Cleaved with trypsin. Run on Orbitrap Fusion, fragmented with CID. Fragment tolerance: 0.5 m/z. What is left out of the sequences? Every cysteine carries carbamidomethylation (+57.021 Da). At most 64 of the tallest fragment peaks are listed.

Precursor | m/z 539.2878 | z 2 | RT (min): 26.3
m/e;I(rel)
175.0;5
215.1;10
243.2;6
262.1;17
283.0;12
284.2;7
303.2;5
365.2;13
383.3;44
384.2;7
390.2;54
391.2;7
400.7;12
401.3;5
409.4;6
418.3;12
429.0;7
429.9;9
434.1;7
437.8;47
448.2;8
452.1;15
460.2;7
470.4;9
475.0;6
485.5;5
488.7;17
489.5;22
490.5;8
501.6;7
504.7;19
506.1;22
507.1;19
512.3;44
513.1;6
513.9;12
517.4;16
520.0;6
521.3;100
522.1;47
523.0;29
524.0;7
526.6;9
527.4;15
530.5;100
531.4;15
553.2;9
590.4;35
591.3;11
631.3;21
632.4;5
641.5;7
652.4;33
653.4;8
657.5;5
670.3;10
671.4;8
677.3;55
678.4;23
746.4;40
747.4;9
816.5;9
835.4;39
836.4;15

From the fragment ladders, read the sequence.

The neutral mass calculated from the precursor m/z 539.2878 and charge 2+ is 1076.561 Da.

From the C-terminus, the y series, with water plus one proton (19.018) as its origin:
y1 175.0: +156.0 = R
y2 262.1: +87.1 = S
y3 390.2: +128.1 = K/Q
y4 489.5: +99.3 = V
y5 590.4: +100.9 = T
y6 677.3: +86.9 = S
y8 835.4: +158.1 = perhaps A + S, or G + T (order unknown)
Difference between MH+ and the last y ion: 242.2 = perhaps E + L/I, or K/Q + N (order unknown)

b ions, from the N-terminus, starting at a proton (1.007):
b2 243.2: +242.2 = perhaps E + L/I, or K/Q + N (order unknown)
b4 401.3: +158.1 = perhaps A + S, or G + T (order unknown)
b? 816.5: +415.2 = an open gap
From the end of the b ladder to the whole peptide (MH+, less water): 243.1 = perhaps D + K/Q, or E + N, or G + W, or R + S (order unknown)

What the steps support is [242.2 Da][158.1 Da]STV(K/Q)SR; they leave the rest open.

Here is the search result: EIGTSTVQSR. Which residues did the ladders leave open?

The gap of 242.2 is EI, calculated 242.127.
The gap of 158.1 is GT, calculated 158.069.
Whole peptide: calculated 1076.546 Da, measured 1076.561.

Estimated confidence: 0.99
Interpreted peaks:
mz,ion
175.0,y1
215.1,a2
243.2,b2
262.1,y2
383.3,b4-H2O
384.2,b4-H2O 13C
390.2,y3
391.2,y3 13C
401.3,b4
418.3,y8 2+
460.2,a5
475.0,y9 2+
489.5,y4
490.5,y4 13C
530.5,precursor-H2O 2+
590.4,y5
591.3,y5 13C
670.3,b7-H2O
677.3,y6
678.4,y6 13C
816.5,b8
835.4,y8
836.4,y8 13C